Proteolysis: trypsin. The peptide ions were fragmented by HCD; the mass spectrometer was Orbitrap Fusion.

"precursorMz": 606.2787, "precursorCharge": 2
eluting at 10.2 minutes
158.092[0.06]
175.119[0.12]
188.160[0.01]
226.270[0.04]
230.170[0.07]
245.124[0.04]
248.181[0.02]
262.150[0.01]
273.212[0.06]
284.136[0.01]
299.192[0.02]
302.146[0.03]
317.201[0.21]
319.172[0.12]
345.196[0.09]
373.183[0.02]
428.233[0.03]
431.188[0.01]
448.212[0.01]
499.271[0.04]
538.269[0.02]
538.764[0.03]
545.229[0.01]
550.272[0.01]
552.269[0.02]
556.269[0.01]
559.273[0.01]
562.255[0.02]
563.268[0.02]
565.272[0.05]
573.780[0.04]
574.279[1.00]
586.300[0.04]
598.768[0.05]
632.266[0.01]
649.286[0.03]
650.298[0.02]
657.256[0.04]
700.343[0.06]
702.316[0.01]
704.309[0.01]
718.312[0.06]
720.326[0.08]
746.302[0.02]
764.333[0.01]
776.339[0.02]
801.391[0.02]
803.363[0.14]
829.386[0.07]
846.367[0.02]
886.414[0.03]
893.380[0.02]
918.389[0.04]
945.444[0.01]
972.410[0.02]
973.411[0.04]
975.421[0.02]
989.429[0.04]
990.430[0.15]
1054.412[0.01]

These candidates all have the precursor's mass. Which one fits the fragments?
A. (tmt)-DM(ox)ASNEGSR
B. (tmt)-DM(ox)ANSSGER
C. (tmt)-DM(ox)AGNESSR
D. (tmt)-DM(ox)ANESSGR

A, that is, (tmt)-DM(ox)ASNEGSR.

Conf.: confident
Fragment ions: 158.092 y1-NH3 | 175.119 y1 | 230.170 whole tag | 245.124 y2-NH3 | 262.150 y2 | 302.146 y3-NH3 | 317.201 a1 | 319.172 y3 | 345.196 b1 | 428.233 b2-CH4SO | 431.188 y4-NH3 | 448.212 y4 | 499.271 b3-CH4SO | 545.229 y5-NH3 | 562.255 y5 | 563.268 b3 | 574.279 precursor-CH4SO^2 | 586.300 b4-CH4SO | 632.266 y6-NH3 | 649.286 y6 | 650.298 b4 | 700.343 b5-CH4SO | 702.316 y7-H2O | 720.326 y7 | 764.333 b5 | 803.363 y8-CH4SO | 829.386 b6-CH4SO | 893.380 b6